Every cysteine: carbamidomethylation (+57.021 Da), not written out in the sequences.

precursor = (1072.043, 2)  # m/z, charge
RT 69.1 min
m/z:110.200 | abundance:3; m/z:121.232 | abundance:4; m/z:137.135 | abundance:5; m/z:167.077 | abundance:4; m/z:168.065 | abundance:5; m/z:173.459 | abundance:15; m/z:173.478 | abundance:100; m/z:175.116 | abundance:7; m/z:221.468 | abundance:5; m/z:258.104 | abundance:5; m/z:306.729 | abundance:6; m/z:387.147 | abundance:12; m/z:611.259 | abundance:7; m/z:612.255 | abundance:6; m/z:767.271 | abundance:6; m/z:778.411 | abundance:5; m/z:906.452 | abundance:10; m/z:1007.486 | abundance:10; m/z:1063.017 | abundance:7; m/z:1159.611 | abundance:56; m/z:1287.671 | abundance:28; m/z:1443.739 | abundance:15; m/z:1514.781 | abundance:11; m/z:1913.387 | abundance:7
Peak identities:
175.116  y1 +R
778.411  y8
906.452  y9 +Q
1159.611  y12 +PGV
1287.671  y13 +Q
1443.739  y15 +GV
1514.781  y16 +A
258.104  b2 +QE
387.147  b3 +E
611.259  b5-18
612.255  b5-17
1063.017  precursor-18^2
Best hit: QEEIEAGVQPGVQGGAFLGTR (0.90)
Mods: none; Elemental formula: C92H147N27O32; Share of listed intensity explained: 50%; Backbone bonds with an ion: 9 of 20; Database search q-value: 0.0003

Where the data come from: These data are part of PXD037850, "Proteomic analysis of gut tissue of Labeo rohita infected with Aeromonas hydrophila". Material from Labeo rohita was analysed. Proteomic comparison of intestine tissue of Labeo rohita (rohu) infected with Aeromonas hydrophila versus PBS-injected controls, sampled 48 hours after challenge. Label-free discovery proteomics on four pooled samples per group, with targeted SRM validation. The sample: material: intestine tissue; treatment: vehicle (PBS injection); time: 48 hours post infection. Digest: trypsin. Spectra were recorded on Orbitrap Fusion using HCD fragmentation.